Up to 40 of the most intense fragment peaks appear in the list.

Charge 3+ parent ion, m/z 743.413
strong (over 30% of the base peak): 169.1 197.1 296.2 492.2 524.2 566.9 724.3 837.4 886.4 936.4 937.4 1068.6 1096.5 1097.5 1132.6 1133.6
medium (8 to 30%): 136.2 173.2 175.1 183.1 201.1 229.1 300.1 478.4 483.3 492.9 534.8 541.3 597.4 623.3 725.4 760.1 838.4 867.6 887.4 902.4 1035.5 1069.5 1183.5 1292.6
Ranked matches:
- TDSIEK(ac)GLPIPVVITVYADR, doubtful, 30%
- (ac)-TDSIEKGLPIPVVITVYADR, doubtful, 20%
Same sequence; the site is what is uncertain.
Peak identities, assuming the first: y1+ +R 175.1 | y4+ +YAD 524.2 | y6+ +TV 724.3 | y7+ +I 837.4 | y8+ +V 936.4 | y9+ +V 1035.5 | y10+ +P 1132.6 | y10++ 566.9 | b8+ 886.4 | b9++ +P 492.2 | b10+ +I 1096.5 | b11++ +P 597.4 | b12+ +V 1292.6 | b9-H2O++ 483.3 | y5+ or y11++ 623.3 | imm Y 136.2 | y6+ isotope 725.4 | y7+ isotope 838.4 | b8+ isotope 887.4 | y8+ isotope 937.4 | b10+ isotope 1097.5 | y10+ isotope 1133.6

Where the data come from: The digestion used trypsin. Instrument: Orbitrap Fusion; fragmentation: HCD. Expect fragment mass errors of up to 0.5 m/z.